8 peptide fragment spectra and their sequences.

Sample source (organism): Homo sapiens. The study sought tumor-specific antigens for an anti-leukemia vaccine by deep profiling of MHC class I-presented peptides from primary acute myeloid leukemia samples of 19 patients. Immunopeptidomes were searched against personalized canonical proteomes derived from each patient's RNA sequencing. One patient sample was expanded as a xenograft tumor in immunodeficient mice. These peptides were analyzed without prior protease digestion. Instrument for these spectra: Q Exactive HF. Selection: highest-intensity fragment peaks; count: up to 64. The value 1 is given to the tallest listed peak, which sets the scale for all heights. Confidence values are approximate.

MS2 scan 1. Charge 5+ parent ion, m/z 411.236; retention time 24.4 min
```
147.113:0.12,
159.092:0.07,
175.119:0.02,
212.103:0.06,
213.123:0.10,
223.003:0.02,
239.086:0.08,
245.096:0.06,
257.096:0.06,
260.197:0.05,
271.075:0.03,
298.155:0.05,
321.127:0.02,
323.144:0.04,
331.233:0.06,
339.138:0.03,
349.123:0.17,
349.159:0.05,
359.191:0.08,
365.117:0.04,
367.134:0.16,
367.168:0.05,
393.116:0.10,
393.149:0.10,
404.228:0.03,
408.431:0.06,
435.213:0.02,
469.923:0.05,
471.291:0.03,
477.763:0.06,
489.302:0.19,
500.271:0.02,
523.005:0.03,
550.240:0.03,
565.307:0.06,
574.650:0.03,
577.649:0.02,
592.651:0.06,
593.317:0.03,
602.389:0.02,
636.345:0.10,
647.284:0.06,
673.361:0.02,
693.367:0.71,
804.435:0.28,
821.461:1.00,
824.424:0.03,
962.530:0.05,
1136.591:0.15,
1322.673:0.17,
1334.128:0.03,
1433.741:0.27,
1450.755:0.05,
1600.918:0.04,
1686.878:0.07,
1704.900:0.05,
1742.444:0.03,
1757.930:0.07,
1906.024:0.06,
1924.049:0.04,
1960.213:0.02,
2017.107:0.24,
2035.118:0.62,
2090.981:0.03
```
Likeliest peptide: KWHDKQYKKAHLGTALK (prob. 90%)
Peak annotations: 147.113 y1, 260.197 y2, 331.233 y3, 489.302 y5, 602.389 y6, 1600.918 y14, 1924.049 y16, 962.530 y16 2+, 1450.755 b11, 574.650 b14 3+, 1906.024 b16, 471.291 y5-H2O, 298.155 b2-NH3, 435.213 b3-NH3, 550.240 b4-NH3, 1433.741 b11-NH3, 1704.900 b14-NH3, 159.092 imm. W

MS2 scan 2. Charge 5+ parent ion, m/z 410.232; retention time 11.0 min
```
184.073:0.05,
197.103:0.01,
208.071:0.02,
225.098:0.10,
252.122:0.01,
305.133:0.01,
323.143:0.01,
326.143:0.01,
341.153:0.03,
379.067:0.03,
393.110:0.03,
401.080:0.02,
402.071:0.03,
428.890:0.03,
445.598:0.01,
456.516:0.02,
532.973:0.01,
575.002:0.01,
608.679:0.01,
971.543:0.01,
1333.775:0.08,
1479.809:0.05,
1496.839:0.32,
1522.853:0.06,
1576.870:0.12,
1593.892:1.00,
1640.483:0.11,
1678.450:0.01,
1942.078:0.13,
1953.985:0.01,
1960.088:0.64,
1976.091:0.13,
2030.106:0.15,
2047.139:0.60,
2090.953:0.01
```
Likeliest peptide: SHTKPYVRSKGRKFERA (prob. 90%)
Peak annotations: 1333.775 y11, 1496.839 y12, 1593.892 y13, 1960.088 y16, 225.098 b2, 326.143 b3, 1479.809 y12-NH3, 1576.870 y13-NH3, 1942.078 y16-H2O, 971.543 y16-H2O 2+, 197.103 a2

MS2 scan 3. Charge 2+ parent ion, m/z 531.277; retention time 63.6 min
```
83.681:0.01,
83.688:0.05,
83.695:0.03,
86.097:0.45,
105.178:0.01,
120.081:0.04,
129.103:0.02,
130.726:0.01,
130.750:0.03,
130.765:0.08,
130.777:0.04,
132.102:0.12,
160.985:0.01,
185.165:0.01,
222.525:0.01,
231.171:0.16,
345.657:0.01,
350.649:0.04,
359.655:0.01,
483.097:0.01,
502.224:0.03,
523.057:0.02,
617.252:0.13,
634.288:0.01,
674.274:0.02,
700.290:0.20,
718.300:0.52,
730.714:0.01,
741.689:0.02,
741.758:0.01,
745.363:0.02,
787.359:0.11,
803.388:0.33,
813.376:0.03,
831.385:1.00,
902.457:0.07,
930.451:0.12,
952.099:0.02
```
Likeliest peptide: RETDDTLVL (prob. 99%)
Peak annotations: 132.102 y1, 231.171 y2, 502.224 b4, 617.252 b5, 718.300 b6, 359.655 b6 2+, 831.385 b7, 930.451 b8, 700.290 b6-H2O, 350.649 b6-H2O 2+, 813.376 b7-H2O, 803.388 a7, 902.457 a8, 86.097 imm. L/I

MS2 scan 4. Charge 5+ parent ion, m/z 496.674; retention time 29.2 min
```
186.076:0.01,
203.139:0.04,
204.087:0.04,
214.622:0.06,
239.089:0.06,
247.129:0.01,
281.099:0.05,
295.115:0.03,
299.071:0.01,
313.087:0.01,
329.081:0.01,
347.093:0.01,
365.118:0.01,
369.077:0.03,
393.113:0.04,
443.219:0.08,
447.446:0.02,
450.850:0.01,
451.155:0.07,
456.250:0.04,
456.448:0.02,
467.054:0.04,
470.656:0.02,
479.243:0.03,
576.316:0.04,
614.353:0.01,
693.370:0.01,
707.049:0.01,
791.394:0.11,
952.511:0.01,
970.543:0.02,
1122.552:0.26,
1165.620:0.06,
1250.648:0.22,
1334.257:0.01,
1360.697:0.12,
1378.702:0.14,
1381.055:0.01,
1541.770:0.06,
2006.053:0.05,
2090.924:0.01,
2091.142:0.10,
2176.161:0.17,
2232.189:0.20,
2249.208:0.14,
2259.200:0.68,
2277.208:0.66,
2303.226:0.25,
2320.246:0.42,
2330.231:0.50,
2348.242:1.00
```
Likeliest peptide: RRDQKWHDKQYKKAHLGTAL (prob. 99%)
Peak annotations: 203.139 y2, 214.622 b3 2+, 1122.552 b8, 1250.648 b9, 1378.702 b10, 1541.770 b11, 2006.053 b15, 707.049 b16 3+, 2176.161 b17, 2277.208 b18, 2348.242 b19, 1360.697 b10-H2O, 2259.200 b18-H2O, 2330.231 b19-H2O, 1165.620 b19-H2O 2+, 2249.208 a18, 2320.246 a19

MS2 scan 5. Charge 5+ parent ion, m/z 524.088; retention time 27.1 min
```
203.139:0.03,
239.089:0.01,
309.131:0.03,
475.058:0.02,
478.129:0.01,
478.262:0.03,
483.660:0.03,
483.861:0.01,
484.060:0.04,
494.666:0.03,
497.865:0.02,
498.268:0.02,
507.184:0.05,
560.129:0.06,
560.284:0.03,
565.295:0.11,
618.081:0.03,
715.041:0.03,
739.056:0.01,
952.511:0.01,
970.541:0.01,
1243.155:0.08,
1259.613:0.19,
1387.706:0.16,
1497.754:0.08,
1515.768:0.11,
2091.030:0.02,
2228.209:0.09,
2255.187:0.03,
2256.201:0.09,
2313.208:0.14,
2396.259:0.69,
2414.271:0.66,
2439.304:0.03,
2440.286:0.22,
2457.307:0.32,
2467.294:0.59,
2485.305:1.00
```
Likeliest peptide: HRRDQKWHDKQYKKAHLGTAL (prob. 98%)
Peak annotations: 203.139 y2, 565.295 b4, 1259.613 b9, 1387.706 b10, 1515.768 b11, 560.284 b12 3+, 715.041 b16 3+, 2256.201 b17, 2313.208 b18, 2414.271 b19, 2485.305 b20, 1243.155 b20 2+, 1497.754 b11-H2O, 2396.259 b19-H2O, 2467.294 b20-H2O, 2228.209 a17, 2457.307 a20

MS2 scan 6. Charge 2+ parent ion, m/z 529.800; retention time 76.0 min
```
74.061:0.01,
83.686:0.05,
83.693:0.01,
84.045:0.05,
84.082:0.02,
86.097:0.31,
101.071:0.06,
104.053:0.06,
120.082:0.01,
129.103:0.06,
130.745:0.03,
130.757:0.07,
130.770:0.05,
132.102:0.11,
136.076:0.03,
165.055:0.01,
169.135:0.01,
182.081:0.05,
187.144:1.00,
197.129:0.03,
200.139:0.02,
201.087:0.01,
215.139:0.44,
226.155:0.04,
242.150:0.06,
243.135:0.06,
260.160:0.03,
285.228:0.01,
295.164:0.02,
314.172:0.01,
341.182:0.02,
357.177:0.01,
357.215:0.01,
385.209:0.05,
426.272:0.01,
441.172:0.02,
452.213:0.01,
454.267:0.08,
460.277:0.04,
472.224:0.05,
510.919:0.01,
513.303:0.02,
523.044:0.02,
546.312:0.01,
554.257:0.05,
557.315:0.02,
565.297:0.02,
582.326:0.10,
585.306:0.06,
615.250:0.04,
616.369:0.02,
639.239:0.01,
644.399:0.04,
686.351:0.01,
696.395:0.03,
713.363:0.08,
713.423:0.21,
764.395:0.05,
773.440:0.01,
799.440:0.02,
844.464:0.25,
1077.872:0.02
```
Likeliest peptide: TIMPKDIQL (prob. 99%)
Peak annotations: 132.102 y1, 260.160 y2, 616.369 y5, 713.423 y6, 357.215 y6 2+, 844.464 y7, 215.139 b2, 686.351 b6, 799.440 b7, 242.150 y2-H2O, 243.135 y2-NH3, 696.395 y6-NH3, 197.129 b2-H2O, 74.061 a1, 187.144 a2, 226.155 internal PK, 341.182 internal PKD, 357.177 internal DIQ, 454.267 internal PKDI, 472.224 internal MPKD, 582.326 internal PKDIQ, 84.045 imm. Q-NH3, 84.082 imm. K-NH3, 86.097 imm. L/I, 101.071 imm. Q, 104.053 imm. M

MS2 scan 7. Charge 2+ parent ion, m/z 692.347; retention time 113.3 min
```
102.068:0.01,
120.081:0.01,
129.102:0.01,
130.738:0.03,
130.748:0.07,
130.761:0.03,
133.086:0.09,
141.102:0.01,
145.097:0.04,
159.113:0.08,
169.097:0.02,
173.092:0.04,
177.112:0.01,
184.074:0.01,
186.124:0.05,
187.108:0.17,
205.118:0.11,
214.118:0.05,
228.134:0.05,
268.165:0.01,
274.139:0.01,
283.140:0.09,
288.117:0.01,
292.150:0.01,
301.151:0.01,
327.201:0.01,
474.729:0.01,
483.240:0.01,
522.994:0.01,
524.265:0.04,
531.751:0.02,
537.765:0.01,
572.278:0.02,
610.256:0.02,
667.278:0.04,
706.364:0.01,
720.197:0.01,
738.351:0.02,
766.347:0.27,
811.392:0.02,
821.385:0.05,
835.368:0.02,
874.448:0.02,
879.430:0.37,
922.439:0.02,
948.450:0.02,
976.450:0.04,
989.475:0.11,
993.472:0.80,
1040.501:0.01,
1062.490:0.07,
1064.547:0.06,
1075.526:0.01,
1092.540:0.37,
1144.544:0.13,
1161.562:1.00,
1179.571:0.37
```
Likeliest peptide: ATDGGAHGVINVSVS (prob. 99%)
Peak annotations: 205.118 y2, 292.150 y3, 173.092 b2, 288.117 b3, 610.256 b7, 667.278 b8, 766.347 b9, 879.430 b10, 993.472 b11, 1092.540 b12, 1179.571 b13, 187.108 y2-H2O, 274.139 y3-H2O, 976.450 b11-NH3, 537.765 b12-H2O 2+, 1161.562 b13-H2O, 145.097 a2, 738.351 a9, 1064.547 a12, 186.124 internal NV-CO, 214.118 internal NV, 228.134 internal IN, 283.140 internal NVS-H2O, 301.151 internal NVS, 327.201 internal VIN

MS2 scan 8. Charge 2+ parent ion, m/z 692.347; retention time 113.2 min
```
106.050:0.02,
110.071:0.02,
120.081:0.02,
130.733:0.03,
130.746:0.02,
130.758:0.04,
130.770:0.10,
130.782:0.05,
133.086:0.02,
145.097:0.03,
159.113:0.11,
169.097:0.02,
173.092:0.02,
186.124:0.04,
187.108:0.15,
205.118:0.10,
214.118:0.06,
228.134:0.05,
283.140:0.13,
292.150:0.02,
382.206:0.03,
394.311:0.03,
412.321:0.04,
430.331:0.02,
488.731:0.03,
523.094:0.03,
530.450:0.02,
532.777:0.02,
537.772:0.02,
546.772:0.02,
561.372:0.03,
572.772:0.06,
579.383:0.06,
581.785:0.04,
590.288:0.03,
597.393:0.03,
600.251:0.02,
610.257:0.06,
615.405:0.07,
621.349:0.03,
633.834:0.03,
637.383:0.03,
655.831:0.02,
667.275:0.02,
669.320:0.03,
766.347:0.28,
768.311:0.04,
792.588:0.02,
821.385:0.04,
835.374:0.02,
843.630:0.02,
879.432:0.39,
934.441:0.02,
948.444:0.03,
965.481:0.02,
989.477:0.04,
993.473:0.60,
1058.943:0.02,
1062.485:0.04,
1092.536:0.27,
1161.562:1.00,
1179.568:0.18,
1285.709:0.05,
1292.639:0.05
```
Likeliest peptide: ATDGGAHGVINVSVS (prob. 98%)
Peak annotations: 106.050 y1, 205.118 y2, 292.150 y3, 173.092 b2, 610.257 b7, 667.275 b8, 766.347 b9, 879.432 b10, 993.473 b11, 1092.536 b12, 546.772 b12 2+, 1179.568 b13, 590.288 b13 2+, 187.108 y2-H2O, 488.731 b11-NH3 2+, 537.772 b12-H2O 2+, 1161.562 b13-H2O, 145.097 a2, 965.481 a11, 186.124 internal NV-CO, 214.118 internal NV, 228.134 internal IN, 110.071 imm. H